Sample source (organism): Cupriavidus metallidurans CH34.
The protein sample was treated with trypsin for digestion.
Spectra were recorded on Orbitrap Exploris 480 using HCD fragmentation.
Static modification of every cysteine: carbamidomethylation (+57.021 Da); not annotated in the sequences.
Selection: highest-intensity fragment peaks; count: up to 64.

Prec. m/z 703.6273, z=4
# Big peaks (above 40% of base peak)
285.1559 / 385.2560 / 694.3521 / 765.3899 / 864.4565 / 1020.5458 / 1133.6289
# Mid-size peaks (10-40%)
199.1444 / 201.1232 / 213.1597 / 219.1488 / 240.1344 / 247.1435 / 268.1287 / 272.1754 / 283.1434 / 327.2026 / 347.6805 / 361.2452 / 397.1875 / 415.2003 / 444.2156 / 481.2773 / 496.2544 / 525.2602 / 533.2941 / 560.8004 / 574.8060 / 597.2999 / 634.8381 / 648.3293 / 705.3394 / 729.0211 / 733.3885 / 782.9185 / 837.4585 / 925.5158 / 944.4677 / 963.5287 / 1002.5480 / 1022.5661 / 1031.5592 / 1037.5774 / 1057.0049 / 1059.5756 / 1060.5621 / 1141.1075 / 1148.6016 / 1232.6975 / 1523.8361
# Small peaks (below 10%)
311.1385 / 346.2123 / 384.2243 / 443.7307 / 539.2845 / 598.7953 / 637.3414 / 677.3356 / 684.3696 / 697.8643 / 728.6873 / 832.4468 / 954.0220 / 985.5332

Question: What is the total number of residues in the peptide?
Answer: Number of residues: 28.

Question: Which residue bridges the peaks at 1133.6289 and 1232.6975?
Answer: That is a gap of 99.0686, so it matches valine (V) (residue mass 99.0684).

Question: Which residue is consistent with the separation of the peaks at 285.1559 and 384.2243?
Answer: Spacing 99.0684 -> valine (V), residue mass 99.0684.

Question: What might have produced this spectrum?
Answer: GQVVFYGGPGPTKPGHVIGVVAPTSAYR - confident, 99%

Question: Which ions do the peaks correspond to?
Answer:
b6: 694.3521
y10: 1020.5458
b3: 285.1559
y11: 1133.6289
y8: 864.4565
y7: 765.3899
internal-FY-28: 283.1434
b22^2: 1059.5756
y15: 1523.8361
y6^2: 347.6805
internal-VF-28: 219.1488
y20^2: 1002.5480
internal-VF: 247.1435
internal-VV: 199.1444
y5: 597.2999
y9: 963.5287
internal-PGPTK: 481.2773
y4: 496.2544
b3-17: 268.1287
y23^2: 1141.1075
b10-18: 944.4677
y12: 1232.6975
internal-VI: 213.1597
y18^2: 925.5158
internal-QVV: 327.2026
internal-VVF: 346.2123
b6-17: 677.3356
internal-FY: 311.1385
y19^2: 954.0220
b4: 384.2243

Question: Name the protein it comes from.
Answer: Hydro-lyases, Fe-S type, tartrate/fumarate subfamily, beta region (fumB, Q1LBZ6), residues 57 to 84.

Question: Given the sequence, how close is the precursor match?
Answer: Against the calculated m/z of 703.6290, the error is -2.4 ppm.

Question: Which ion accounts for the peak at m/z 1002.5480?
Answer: The annotation at m/z 1002.5480 is y20^2, which stands for the last 20 residues (PGPTKPGHVIGVVAPTSAYR), charge 2+.

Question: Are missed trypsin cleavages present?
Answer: Count: 0.